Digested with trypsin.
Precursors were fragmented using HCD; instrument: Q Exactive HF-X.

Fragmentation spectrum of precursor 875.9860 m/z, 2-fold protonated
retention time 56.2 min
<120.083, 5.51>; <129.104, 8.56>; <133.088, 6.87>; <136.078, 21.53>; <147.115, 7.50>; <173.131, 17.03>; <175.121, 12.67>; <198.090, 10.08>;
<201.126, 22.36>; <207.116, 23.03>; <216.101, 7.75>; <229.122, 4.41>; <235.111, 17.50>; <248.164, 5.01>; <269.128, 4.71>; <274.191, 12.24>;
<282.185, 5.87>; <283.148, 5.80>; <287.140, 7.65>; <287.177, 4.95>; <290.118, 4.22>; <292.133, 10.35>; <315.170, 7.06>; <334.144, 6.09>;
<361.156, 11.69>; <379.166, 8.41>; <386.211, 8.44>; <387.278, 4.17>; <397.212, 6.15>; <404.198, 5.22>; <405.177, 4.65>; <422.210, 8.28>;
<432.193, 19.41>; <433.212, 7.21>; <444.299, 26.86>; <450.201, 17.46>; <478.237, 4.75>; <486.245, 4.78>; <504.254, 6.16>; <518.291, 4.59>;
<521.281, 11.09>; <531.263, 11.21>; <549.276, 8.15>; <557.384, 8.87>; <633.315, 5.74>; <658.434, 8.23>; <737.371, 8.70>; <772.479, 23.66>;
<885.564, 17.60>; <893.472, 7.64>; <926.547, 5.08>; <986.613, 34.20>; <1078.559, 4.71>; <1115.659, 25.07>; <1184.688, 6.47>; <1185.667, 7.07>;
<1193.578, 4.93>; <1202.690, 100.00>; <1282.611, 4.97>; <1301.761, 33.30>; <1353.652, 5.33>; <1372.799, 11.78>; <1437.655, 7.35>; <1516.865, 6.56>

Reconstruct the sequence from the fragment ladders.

Precursor m/z = 875.9860, charge = 2+, neutral mass = 1749.957 Da.

In the y series, reading runs from the C-terminus and begins at water plus a proton (19.018):
y1 175.121: +156.103 = R
y2 274.191: +99.070 = V
y3 387.278: +113.087 = L/I
y4 444.299: +57.021 = G
y5 557.384: +113.085 = L/I
y6 658.434: +101.050 = T
y7 772.479: +114.045 = N
y8 885.564: +113.085 = L/I
y9 986.613: +101.049 = T
y10 1115.659: +129.046 = E
y11 1202.690: +87.031 = S
y12 1301.761: +99.071 = V
y13 1372.799: +71.038 = A
y15 1516.865: +144.066 = perhaps G + S (order unknown)
Remaining mass between the last y ion and MH+: 234.10 = perhaps A + Y, or F + S, or H + P (order unknown)

b-ion ladder, read starting at the N-terminus, from a single proton (1.007):
b2 235.111: +234.104 = perhaps A + Y, or F + S, or H + P (order unknown)
b3 292.133: +57.022 = G
b4 379.166: +87.033 = S
b5 450.201: +71.035 = A
b6 549.276: +99.075 = V

Result: [gap 234.104]GSAVSETLNTLGLVR, incomplete where a mass is shown. L stands for leucine or isoleucine, which have the same mass.

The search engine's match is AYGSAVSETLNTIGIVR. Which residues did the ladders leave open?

- AY: calculated 234.100, observed 234.104
Whole peptide: calculated 1749.926 Da, measured 1749.957.

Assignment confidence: confident, 99%
Assigned peaks:
- y1, 175.121
- y2, 274.191
- y3, 387.278
- y4, 444.299
- y5, 557.384
- y6, 658.434
- y7, 772.479
- y8, 885.564
- y9, 986.613
- y10, 1115.659
- y11, 1202.690
- y12, 1301.761
- y13, 1372.799
- y15, 1516.865
- b2, 235.111
- b3, 292.133
- b4, 379.166
- b5, 450.201
- b6, 549.276
- y11-H2O, 1184.688
- y11-NH3, 1185.667
- b4-H2O, 361.156
- b5-H2O, 432.193
- b6-H2O, 531.263
- a2, 207.116
- a5, 422.210
- a6, 521.281
- int(NT-H2O), 198.090
- int(NT), 216.101
- int(GSAV), 315.170
- int(NTIG), 386.211
- Imm-Y, 136.078